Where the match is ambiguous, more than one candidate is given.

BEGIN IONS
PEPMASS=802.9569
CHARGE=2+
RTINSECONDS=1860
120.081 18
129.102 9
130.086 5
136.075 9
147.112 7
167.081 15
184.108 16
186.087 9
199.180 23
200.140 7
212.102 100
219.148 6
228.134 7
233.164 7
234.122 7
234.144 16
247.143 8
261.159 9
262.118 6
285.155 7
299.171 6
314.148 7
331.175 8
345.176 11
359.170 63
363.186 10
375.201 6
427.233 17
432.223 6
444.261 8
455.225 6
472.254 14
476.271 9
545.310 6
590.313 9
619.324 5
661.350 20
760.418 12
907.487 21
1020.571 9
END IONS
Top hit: LLPNFIFVANIESK
Assignment confidence: very strong
Next best: none
Modifications: none
Molecular formula: C77H121N17O20
Calculated monoisotopic mass: 1603.8974 Da
Matched intensity: 53%
Bonds covered: 9 of 13
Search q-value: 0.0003
Measured neutral mass: 1603.899 Da
Order not fixed by the main ion series: L1-F5
Matched peaks:
147.112 → y1
234.144 → y2
363.186 → y3
476.271 → y4
590.313 → y5
661.350 → y6
760.418 → y7
907.487 → y8
1020.571 → y9
129.102 → y1-H2O
130.086 → y1-NH3
345.176 → y3-H2O
199.180 → a2
285.155 → internal-VAN
299.171 → internal-ANI
359.170 → internal-PNF
375.201 → internal-NFI
432.223 → internal-FVAN
472.254 → internal-LPNF
619.324 → internal-PNFIF
120.081 → immonium F

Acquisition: Peptides were generated by digestion with trypsin. For these spectra the fragmentation method was HCD.